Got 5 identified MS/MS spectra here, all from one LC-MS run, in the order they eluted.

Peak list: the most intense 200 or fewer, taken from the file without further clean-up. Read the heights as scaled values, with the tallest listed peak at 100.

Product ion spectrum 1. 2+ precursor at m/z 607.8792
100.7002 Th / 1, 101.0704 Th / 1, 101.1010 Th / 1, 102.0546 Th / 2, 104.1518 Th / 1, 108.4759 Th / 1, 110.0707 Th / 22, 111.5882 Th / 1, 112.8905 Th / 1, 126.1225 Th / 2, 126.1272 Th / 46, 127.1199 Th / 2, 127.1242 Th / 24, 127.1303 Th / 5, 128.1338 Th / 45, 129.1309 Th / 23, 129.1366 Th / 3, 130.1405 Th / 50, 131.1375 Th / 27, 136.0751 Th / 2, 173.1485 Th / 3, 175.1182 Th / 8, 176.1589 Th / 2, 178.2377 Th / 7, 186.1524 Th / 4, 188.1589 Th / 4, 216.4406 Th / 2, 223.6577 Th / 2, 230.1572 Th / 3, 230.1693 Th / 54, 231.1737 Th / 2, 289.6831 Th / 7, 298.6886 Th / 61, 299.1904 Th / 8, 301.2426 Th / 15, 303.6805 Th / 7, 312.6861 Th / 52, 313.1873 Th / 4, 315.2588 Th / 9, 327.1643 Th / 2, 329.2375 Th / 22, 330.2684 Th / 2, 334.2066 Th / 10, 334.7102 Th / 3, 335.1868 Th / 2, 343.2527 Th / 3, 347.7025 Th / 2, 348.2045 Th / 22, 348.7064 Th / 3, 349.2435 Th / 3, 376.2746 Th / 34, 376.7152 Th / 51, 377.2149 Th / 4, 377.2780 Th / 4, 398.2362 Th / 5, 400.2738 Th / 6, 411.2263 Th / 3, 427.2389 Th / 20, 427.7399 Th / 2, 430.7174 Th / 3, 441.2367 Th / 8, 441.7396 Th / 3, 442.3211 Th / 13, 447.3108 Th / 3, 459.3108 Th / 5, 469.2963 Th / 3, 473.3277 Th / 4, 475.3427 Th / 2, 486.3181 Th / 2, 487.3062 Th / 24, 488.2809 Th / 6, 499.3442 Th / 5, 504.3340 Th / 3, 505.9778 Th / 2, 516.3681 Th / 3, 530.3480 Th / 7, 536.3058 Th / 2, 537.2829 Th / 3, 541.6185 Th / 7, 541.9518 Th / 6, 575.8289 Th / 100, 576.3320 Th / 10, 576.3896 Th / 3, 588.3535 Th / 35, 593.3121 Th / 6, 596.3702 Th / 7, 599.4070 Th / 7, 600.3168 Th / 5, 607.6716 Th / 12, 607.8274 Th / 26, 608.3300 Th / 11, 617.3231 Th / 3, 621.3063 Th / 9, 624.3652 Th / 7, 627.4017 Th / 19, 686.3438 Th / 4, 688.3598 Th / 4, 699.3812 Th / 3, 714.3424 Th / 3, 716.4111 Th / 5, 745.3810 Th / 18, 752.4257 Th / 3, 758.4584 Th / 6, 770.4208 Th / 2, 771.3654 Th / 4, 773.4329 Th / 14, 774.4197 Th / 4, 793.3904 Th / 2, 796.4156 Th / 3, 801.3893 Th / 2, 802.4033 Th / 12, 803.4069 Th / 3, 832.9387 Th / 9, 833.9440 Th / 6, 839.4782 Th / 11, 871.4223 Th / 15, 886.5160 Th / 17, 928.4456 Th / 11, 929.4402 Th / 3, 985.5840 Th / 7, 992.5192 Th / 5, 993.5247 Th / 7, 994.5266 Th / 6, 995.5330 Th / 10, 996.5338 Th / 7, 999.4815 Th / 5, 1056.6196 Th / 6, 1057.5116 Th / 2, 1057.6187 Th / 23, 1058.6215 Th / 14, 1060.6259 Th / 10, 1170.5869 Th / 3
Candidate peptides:
#1 [+229.1629]-VLGQPDK[+229.1629] (prob. 95%)
Formula: C49[13C]8H97N11[15N]2O15 | Organism: Felis catus | Precursor neutral mass: 1213.744 Da
Fragment matches:
ion	m/z
imm. Q	101.0704
reporter ion	126.1225
reporter ion	126.1272
reporter ion	127.1199
reporter ion	127.1242
reporter ion	127.1303
reporter ion	128.1338
reporter ion	129.1309
reporter ion	129.1366
reporter ion	130.1405
reporter ion	131.1375
tag ion	230.1693
tag ion isotope	231.1737
a(1)	301.2426
b(1)	329.2375
y(1)	376.2746
y(1) isotope	377.2780
b(2)	442.3211
b(3)	499.3442
y(3)	588.3535
a(4)	599.4070
b(4)	627.4017
y(4)-17	699.3812
y(4)	716.4111
y(5)	773.4329
b(6)	839.4782
y(6)	886.5160

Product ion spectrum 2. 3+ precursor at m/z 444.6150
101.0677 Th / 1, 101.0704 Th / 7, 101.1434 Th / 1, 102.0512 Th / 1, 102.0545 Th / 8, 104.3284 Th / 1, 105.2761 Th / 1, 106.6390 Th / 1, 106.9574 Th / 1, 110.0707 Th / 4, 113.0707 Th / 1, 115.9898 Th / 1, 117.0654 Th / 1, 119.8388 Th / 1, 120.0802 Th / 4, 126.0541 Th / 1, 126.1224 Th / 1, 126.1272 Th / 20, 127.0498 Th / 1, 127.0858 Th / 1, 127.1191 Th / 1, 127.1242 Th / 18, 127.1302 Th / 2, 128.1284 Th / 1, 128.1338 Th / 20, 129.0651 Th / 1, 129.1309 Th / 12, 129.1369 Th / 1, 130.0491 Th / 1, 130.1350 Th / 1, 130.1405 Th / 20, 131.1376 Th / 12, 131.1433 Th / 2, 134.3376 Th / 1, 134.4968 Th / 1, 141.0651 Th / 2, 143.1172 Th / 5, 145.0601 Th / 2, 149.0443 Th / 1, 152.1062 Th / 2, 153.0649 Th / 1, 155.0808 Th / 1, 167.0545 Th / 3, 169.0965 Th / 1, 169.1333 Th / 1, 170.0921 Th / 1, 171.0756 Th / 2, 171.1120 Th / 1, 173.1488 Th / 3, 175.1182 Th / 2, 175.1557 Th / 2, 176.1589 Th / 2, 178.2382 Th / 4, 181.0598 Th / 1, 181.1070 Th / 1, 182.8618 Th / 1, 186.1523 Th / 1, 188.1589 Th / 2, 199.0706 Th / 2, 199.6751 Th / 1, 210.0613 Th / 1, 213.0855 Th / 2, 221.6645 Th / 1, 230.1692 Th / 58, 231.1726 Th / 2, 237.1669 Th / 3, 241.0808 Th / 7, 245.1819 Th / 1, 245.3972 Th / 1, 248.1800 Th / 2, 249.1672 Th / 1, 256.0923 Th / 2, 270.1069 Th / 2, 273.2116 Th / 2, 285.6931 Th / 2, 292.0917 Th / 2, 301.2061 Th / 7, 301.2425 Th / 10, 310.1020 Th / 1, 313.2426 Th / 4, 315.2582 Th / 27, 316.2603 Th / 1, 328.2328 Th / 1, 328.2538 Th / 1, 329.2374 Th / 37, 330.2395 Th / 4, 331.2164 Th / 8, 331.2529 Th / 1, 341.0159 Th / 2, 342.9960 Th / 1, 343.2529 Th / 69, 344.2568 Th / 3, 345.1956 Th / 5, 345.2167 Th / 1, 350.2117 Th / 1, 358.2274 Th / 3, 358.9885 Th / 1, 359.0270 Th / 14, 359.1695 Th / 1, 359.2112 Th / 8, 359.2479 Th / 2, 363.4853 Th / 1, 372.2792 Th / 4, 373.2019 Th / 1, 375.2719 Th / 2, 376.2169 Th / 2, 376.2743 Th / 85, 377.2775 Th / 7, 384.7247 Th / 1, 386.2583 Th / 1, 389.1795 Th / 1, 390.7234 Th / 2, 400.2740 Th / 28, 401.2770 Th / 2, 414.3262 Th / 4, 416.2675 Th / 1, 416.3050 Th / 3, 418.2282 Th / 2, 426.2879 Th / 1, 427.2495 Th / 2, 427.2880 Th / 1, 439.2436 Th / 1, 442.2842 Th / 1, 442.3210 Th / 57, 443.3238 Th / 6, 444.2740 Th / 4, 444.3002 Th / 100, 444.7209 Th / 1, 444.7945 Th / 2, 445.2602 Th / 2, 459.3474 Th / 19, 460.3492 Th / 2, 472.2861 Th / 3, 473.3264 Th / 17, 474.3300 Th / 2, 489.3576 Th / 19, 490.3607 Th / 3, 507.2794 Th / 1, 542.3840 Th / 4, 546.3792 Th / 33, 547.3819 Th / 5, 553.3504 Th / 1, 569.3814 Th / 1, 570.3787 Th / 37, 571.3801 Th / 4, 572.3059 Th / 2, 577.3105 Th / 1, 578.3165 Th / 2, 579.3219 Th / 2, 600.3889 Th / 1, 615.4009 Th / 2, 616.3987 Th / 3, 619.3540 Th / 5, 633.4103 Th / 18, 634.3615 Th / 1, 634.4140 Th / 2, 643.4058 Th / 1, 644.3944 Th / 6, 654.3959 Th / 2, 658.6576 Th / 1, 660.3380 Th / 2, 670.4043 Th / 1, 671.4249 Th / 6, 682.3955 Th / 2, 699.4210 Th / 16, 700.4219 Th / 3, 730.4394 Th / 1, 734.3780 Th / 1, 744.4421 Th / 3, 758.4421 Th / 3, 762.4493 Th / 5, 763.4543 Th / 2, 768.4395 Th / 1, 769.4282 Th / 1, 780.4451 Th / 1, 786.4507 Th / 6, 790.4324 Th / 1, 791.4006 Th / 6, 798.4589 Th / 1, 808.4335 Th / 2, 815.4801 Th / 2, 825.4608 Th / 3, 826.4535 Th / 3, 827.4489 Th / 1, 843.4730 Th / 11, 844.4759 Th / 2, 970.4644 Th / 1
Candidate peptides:
#1 [+229.1629]-VLQESGLK[+229.1629] (prob. 99%)
Formula: C54[13C]8H108N12[15N]2O17 | Organism: Felis catus | Precursor neutral mass: 1330.823 Da
Fragment matches:
ion	m/z
imm. Q	101.0704
imm. E	102.0545
int SG-28	117.0654
reporter ion	126.1224
reporter ion	126.1272
int SG-18	127.0498
reporter ion	127.1191
reporter ion	127.1242
reporter ion	127.1302
reporter ion	128.1284
reporter ion	128.1338
reporter ion	129.1309
reporter ion	129.1369
reporter ion	130.1350
reporter ion	130.1405
reporter ion	131.1376
reporter ion	131.1433
int GL-28	143.1172
int SG	145.0601
int GL	171.1120
tag ion	230.1692
tag ion isotope	231.1726
y(2)^2+	245.1819
a(1)	301.2425
b(1)	329.2374
b(1) isotope	330.2395
y(1)-17	359.2479
y(1)	376.2743
y(1) isotope	377.2775
a(2)	414.3262
b(2)	442.3210
b(2) isotope	443.3238
y(2)	489.3576
y(2) isotope	490.3607
a(3)	542.3840
y(3)	546.3792
y(3) isotope	547.3819
b(3)-17	553.3504
b(3)	570.3787
b(3) isotope	571.3801
y(4)-18	615.4009
y(4)	633.4103
y(4) isotope	634.4140
a(4)	671.4249
b(4)-17	682.3955
b(4)	699.4210
b(4) isotope	700.4219
y(5)-18	744.4421
y(5)	762.4493
y(5) isotope	763.4543
b(5)-18	768.4395
b(5)-17	769.4282
b(5)	786.4507
a(6)	815.4801
b(6)-18	825.4608
b(6)-17	826.4535
b(6)	843.4730
b(6) isotope	844.4759

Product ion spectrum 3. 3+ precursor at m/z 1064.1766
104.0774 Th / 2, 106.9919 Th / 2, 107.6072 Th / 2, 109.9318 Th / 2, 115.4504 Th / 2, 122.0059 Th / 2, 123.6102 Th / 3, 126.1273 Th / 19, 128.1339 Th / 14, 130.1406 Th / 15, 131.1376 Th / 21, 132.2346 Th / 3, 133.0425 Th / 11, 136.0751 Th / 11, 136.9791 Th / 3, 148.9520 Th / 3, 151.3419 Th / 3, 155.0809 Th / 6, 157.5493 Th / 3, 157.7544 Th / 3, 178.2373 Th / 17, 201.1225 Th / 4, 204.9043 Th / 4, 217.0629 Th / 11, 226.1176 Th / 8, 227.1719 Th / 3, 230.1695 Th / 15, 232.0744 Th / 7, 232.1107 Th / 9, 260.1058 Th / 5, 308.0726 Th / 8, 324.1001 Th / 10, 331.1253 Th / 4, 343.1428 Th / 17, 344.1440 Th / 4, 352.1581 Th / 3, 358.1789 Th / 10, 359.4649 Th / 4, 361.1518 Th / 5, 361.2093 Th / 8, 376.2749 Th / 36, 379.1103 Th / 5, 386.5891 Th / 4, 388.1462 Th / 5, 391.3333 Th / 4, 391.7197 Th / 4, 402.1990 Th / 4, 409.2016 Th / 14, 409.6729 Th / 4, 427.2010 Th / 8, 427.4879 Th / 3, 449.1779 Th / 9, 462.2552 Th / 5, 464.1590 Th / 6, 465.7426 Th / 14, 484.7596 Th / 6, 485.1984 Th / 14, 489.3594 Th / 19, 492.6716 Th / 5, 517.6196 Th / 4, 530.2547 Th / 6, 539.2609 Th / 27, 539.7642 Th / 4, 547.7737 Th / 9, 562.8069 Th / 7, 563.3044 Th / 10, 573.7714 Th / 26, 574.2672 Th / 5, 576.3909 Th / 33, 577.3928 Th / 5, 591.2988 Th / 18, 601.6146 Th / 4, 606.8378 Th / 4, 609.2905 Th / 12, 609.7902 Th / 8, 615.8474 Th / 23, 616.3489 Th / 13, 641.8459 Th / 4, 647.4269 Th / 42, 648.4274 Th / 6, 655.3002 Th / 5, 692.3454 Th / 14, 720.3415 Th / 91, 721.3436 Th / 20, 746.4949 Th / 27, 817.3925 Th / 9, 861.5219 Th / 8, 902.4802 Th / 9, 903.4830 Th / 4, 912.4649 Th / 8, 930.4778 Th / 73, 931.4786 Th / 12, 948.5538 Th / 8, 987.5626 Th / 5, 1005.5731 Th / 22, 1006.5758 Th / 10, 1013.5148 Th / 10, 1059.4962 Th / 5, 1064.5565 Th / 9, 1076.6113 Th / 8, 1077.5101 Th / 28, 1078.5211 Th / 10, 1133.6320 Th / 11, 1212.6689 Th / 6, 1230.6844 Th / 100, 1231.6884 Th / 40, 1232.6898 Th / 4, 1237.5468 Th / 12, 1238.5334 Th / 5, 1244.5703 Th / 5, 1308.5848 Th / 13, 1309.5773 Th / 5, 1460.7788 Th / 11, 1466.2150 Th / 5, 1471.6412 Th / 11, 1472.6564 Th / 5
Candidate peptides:
#1 [+229.1629]-MTEEPLM[+15.9949]C[+57.0215]AYC[+57.0215]VTEPGAGSDVASIK[+229.1629] (prob. 99%)
Formula: C129[13C]8H222N30[15N]2O46S4 | Organism: Felis catus | Precursor neutral mass: 3189.508 Da
Fragment matches:
ion	m/z
reporter ion	126.1273
reporter ion	128.1339
reporter ion	130.1406
reporter ion	131.1376
imm. C(cam)	133.0425
imm. Y	136.0751
int PG	155.0809
int VT	201.1225
int PGA	226.1176
tag ion	230.1695
int C[+57.0215]A	232.0744
int C[+57.0215]V-28	232.1107
int C[+57.0215]V	260.1058
int M[+15.9949]C[+57.0215]	308.0726
int YC[+57.0215]	324.1001
int AGSD	331.1253
int C[+57.0215]VT-18	343.1428
int C[+57.0215]VT-18 isotope	344.1440
int PLM[+15.9949]	358.1789
int C[+57.0215]VT	361.1518
b(1)	361.2093
y(1)	376.2749
int M[+15.9949]C[+57.0215]A	379.1103
b(2)	462.2552
int PGAGSD	485.1984
y(2)	489.3594
a(3)	563.3044
y(3)	576.3909
y(3) isotope	577.3928
b(3)	591.2988
y(11)-18^2+	606.8378
y(11)^2+	615.8474
y(11)^2+ isotope	616.3489
y(4)	647.4269
y(4) isotope	648.4274
a(4)	692.3454
b(4)	720.3415
b(4) isotope	721.3436
y(5)	746.4949
b(5)	817.3925
y(6)	861.5219
a(6)	902.4802
a(6) isotope	903.4830
b(6)-18	912.4649
b(6)	930.4778
b(6) isotope	931.4786
y(7)	948.5538
y(8)-18	987.5626
y(8)	1005.5731
y(8) isotope	1006.5758
b(7)-64	1013.5148
b(7)-18	1059.4962
y(9)	1076.6113
b(7)	1077.5101
b(7) isotope	1078.5211
y(10)	1133.6320
y(11)-18	1212.6689
y(11)	1230.6844
y(11) isotope	1231.6884
y(11) 2nd isotope	1232.6898
b(8)	1237.5468
b(9)	1308.5848
b(9) isotope	1309.5773
y(13)	1460.7788
b(10)	1471.6412
b(10) isotope	1472.6564

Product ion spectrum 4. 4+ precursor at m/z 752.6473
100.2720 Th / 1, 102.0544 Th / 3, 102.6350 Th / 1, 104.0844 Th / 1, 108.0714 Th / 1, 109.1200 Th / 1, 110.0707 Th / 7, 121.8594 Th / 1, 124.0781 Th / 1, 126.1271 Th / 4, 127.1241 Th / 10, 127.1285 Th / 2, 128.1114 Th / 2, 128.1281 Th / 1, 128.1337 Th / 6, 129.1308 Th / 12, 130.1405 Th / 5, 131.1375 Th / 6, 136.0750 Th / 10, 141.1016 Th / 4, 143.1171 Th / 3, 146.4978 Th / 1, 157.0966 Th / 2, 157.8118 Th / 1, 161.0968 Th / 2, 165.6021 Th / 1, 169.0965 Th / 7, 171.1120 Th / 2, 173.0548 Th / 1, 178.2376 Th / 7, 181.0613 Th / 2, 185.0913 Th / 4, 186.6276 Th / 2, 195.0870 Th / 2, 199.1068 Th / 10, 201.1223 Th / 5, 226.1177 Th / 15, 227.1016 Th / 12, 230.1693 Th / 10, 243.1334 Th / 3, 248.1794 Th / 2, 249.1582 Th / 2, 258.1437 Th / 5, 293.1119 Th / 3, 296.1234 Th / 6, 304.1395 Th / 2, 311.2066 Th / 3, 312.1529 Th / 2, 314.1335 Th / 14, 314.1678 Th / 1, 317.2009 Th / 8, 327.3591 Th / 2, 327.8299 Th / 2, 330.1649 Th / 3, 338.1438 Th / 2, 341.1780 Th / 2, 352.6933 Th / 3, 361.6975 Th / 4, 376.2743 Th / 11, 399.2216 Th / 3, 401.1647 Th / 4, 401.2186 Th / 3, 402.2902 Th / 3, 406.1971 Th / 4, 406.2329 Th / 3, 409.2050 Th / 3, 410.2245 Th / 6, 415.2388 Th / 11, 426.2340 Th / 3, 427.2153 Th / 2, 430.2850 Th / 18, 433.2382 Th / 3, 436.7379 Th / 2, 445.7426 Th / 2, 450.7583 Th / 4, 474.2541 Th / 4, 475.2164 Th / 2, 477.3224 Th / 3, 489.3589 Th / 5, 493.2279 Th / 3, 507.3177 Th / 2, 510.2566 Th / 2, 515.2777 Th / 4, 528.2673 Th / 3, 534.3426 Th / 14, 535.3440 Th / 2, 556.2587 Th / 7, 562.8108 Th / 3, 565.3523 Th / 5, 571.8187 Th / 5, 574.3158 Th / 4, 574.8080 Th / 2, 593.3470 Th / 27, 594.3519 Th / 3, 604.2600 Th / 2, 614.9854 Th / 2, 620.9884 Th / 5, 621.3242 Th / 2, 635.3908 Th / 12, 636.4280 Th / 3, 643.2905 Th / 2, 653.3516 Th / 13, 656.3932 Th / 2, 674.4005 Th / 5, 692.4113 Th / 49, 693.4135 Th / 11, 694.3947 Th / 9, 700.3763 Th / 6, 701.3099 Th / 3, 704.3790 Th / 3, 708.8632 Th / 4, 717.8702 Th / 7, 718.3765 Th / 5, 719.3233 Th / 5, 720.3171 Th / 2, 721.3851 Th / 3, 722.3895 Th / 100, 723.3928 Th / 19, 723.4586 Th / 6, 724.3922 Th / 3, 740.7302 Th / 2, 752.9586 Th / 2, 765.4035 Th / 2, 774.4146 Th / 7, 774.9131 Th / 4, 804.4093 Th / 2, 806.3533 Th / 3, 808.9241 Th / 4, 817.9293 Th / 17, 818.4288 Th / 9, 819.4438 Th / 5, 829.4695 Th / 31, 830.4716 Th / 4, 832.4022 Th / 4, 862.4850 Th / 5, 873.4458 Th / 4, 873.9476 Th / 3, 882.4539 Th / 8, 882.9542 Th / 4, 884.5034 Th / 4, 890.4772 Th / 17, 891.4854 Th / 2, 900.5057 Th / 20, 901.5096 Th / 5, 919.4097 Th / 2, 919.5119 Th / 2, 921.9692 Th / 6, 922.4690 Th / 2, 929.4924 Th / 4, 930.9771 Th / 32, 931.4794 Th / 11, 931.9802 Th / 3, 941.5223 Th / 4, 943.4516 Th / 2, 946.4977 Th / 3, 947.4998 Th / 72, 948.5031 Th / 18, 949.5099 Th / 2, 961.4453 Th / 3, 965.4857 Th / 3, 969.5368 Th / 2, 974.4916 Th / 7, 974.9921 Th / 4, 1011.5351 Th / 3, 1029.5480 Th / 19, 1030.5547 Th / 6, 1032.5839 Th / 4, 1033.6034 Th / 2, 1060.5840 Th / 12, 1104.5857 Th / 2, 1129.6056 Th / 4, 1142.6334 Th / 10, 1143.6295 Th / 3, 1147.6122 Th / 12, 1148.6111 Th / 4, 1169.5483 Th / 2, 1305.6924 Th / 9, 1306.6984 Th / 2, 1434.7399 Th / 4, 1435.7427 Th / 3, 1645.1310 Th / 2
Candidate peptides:
#1 [+229.1629]-SLYEPAGLSPESLEYIEAHGTGTK[+229.1629] (prob. 99%)
Formula: C129[13C]8H213N29[15N]2O44 | Organism: Felis catus | Precursor neutral mass: 3006.560 Da
Fragment matches:
ion	m/z
imm. E	102.0544
imm. H	110.0707
reporter ion	126.1271
reporter ion	127.1241
reporter ion	127.1285
reporter ion	128.1281
reporter ion	128.1337
reporter ion	129.1308
reporter ion	130.1405
reporter ion	131.1375
imm. Y	136.0750
int PA-28	141.1016
int GL-28	143.1171
int SP-28	157.0966
int PA	169.0965
int GL	171.1120
int SP	185.0913
int HG	195.0870
int EP-28	199.1068
int LS	201.1223
int PAG	226.1177
int EP	227.1016
tag ion	230.1693
int LE	243.1334
int GLS	258.1437
int YE	293.1119
int SPE-18	296.1234
int ESL-18	312.1529
int SPE	314.1335
int IEA	314.1678
b(1)	317.2009
int ESL	330.1649
int EAH	338.1438
y(1)	376.2743
int SPES	401.1647
a(2)	402.2902
int LYE	406.1971
y(6)-18^2+	406.2329
y(6)^2+	415.2388
int PAGLS	426.2340
int LSPE	427.2153
b(2)	430.2850
y(7)^2+	450.7583
y(2)	477.3224
int SLEY	493.2279
y(8)^2+	515.2777
y(3)	534.3426
y(3) isotope	535.3440
int PESLE	556.2587
y(9)-18^2+	562.8108
a(3)	565.3523
y(9)^2+	571.8187
b(3)	593.3470
b(3) isotope	594.3519
y(15)^3+	620.9884
y(15)^3+ isotope	621.3242
y(4)	635.3908
y(10)^2+	653.3516
y(5)-18	674.4005
y(5)	692.4113
y(5) isotope	693.4135
a(4)	694.3947
b(4)-18	704.3790
y(11)-18^2+	708.8632
y(11)^2+	717.8702
y(11)^2+ isotope	718.3765
int PESLEY	719.3233
b(4)	722.3895
b(4) isotope	723.3928
b(4) 2nd isotope	724.3922
y(12)-18^2+	765.4035
y(12)^2+	774.4146
y(12)^2+ isotope	774.9131
y(13)-18^2+	808.9241
y(13)^2+	817.9293
y(13)^2+ isotope	818.4288
b(5)	819.4438
y(6)	829.4695
y(6) isotope	830.4716
a(6)	862.4850
y(14)-18^2+	873.4458
y(14)-18^2+ isotope	873.9476
y(14)^2+	882.4539
y(14)^2+ isotope	882.9542
b(6)	890.4772
b(6) isotope	891.4854
y(7)	900.5057
y(7) isotope	901.5096
y(15)-18^2+	921.9692
y(15)-18^2+ isotope	922.4690
b(7)-18	929.4924
y(15)^2+	930.9771
y(15)^2+ isotope	931.4794
y(15)^2+ 2nd isotope	931.9802
b(7)	947.4998
b(7) isotope	948.5031
b(7) 2nd isotope	949.5099
y(16)-18^2+	965.4857
y(16)^2+	974.4916
y(16)^2+ isotope	974.9921
y(8)-18	1011.5351
y(8)	1029.5480
y(8) isotope	1030.5547
a(8)	1032.5839
b(8)	1060.5840
b(9)-18	1129.6056
y(9)	1142.6334
y(9) isotope	1143.6295
b(9)	1147.6122
b(9) isotope	1148.6111
y(10)	1305.6924
y(10) isotope	1306.6984
y(11)	1434.7399
y(11) isotope	1435.7427
Likely co-fragmented peptide: [+229.1629]-VNQELAGYTGGDVSFIK[+229.1629] (3+), giving y(2) 489.3589, y(3) 636.4280, b(4) 700.3763, y(4) 723.4586, b(6) 884.5034, b(7) 941.5223, b(8) 1104.5857

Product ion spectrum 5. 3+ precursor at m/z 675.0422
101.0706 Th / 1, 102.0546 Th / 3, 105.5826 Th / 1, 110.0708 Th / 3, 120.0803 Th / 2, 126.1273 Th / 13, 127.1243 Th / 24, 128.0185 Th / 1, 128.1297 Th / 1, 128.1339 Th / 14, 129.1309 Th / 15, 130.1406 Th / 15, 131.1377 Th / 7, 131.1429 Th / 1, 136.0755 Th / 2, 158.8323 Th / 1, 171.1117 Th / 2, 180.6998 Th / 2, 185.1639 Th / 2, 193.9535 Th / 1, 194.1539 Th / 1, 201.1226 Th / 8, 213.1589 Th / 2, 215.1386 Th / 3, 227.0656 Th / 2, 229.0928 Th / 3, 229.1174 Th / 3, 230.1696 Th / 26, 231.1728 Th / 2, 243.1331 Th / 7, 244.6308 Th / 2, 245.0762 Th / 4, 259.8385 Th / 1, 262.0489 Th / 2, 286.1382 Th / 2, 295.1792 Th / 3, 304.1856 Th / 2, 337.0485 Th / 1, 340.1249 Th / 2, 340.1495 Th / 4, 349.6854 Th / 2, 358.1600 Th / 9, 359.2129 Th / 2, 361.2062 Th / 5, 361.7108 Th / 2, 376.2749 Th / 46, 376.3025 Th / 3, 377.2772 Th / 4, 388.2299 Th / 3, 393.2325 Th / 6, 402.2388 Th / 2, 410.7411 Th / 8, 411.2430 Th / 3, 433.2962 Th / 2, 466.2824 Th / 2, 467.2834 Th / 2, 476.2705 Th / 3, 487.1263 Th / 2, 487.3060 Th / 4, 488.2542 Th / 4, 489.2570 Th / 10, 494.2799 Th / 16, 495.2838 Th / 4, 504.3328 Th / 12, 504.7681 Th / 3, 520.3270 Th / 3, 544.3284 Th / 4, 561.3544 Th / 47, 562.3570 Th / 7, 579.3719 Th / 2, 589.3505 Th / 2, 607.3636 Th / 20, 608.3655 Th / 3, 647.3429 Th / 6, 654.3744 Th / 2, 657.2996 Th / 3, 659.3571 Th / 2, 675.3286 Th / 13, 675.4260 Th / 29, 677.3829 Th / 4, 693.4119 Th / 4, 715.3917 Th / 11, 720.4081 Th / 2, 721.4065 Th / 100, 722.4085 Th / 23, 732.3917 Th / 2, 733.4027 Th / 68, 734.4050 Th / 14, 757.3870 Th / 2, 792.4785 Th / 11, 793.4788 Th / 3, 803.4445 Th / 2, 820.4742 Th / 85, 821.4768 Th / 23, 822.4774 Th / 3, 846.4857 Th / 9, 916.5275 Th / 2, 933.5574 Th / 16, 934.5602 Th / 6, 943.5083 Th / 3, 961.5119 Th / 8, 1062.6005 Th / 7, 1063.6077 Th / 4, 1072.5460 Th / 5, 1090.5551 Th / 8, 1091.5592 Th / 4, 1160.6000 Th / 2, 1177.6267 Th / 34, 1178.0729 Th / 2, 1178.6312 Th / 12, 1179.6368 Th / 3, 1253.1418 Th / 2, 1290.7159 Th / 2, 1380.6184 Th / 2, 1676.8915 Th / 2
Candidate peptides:
#1 [+229.1629]-YTLNVLEDLGDGQK[+229.1629] (prob. 99%)
Formula: C84[13C]8H149N19[15N]2O29 | Organism: Felis catus | Precursor neutral mass: 2022.105 Da
Fragment matches:
ion	m/z
imm. Q	101.0706
imm. E	102.0546
reporter ion	126.1273
reporter ion	127.1243
reporter ion	128.1297
reporter ion	128.1339
reporter ion	129.1309
reporter ion	130.1406
reporter ion	131.1377
reporter ion	131.1429
imm. Y	136.0755
int LG	171.1117
int VL-28	185.1639
int DL-28	201.1226
int VL	213.1589
int TL	215.1386
int ED-18	227.0656
int DL	229.1174
tag ion	230.1696
tag ion isotope	231.1728
int LE	243.1331
int ED	245.0762
int DLG	286.1382
int LED-18	340.1495
int LED	358.1600
y(1)	376.2749
y(1) isotope	377.2772
b(1)	393.2325
a(2)	466.2824
b(2)-18	476.2705
y(2)-17	487.3060
b(2)	494.2799
b(2) isotope	495.2838
y(2)	504.3328
y(3)-17	544.3284
y(3)	561.3544
y(3) isotope	562.3570
a(3)	579.3719
b(3)-18	589.3505
b(3)	607.3636
b(3) isotope	608.3655
y(4)-17	659.3571
a(4)	693.4119
y(5)-18	715.3917
b(4)	721.4065
b(4) isotope	722.4085
y(5)	733.4027
y(5) isotope	734.4050
a(5)	792.4785
a(5) isotope	793.4788
b(5)-17	803.4445
b(5)	820.4742
b(5) isotope	821.4768
b(5) 2nd isotope	822.4774
y(6)	846.4857
b(6)-17	916.5275
b(6)	933.5574
b(6) isotope	934.5602
y(7)-18	943.5083
y(7)	961.5119
b(7)	1062.6005
b(7) isotope	1063.6077
y(8)-18	1072.5460
y(8)	1090.5551
y(8) isotope	1091.5592
b(8)-17	1160.6000
b(8)	1177.6267
b(8) isotope	1178.6312
b(8) 2nd isotope	1179.6368
b(9)	1290.7159

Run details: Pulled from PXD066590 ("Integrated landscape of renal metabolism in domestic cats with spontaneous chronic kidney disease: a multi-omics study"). The specimen is from Felis catus. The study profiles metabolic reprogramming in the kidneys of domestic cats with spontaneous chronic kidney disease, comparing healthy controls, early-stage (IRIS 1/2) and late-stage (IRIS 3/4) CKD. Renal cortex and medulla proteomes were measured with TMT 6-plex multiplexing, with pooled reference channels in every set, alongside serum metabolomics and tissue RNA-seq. Conditions of this sample: material: kidney cortex. Digest: trypsin. These spectra were measured on Orbitrap Fusion Lumos.